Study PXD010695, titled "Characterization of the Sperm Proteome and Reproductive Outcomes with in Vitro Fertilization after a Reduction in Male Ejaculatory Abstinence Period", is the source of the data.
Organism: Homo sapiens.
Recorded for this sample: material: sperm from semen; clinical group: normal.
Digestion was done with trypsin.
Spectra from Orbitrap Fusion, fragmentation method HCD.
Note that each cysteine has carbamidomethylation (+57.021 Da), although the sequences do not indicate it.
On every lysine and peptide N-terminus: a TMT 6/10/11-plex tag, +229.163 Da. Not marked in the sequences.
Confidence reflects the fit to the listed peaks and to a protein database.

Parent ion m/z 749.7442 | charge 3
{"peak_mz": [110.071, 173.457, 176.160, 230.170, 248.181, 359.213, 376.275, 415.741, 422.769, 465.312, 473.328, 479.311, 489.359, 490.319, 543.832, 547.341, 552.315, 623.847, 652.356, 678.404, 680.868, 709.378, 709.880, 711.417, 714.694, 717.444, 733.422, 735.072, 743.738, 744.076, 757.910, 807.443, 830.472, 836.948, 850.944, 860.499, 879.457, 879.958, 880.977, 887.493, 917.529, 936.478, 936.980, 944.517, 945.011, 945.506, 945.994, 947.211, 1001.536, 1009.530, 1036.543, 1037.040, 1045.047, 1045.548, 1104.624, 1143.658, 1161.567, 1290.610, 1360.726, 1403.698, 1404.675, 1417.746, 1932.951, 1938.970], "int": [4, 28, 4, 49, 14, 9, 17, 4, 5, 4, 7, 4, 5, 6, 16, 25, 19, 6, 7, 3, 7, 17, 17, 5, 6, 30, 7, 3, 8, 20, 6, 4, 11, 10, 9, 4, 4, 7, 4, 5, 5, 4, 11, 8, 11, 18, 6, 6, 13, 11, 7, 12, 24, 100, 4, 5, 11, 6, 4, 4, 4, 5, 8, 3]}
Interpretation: EGAKLECGGGPWGNK
Certainty: secure, 99%
PTMs: only the fixed ones
Calculated mass: 2246.2086 Da
Precursor mass error: +1.0 ppm
Bonds covered: 13 of 14
From protein: Aldehyde dehydrogenase 1A1 (ALDH1A1, P00352)
Protein positions: 364-378
Protein's organism: Homo sapiens
Measured neutral mass: 2246.211 Da
Order taken from the database: G2-A3
Matched peaks: y1 (376.28); y2 (490.32); y3 (547.34); y4 (733.42); y5 (830.47); y5++ (415.74); y6 (887.49); y7 (944.52); y8 (1001.54); y9 (1161.57); y10 (1290.61); y11 (1403.70); y12++ (880.98); y14++ (945.01); b1 (359.21); b4++ (422.77); b5++ (479.31); b6++ (543.83); b7++ (623.85); b8++ (652.36); b9 (1360.73); b9++ (680.87); b10 (1417.75); b10++ (709.38); b11++ (757.91); b12++ (850.94); b13++ (879.46); b14++ (936.48); parent-H2O+++ (743.74); intact tag (230.17); b10++ iso1 (709.88); parent-H2O+++ iso1 (744.08); b13++ iso1 (879.96); y14++ iso1 (945.51)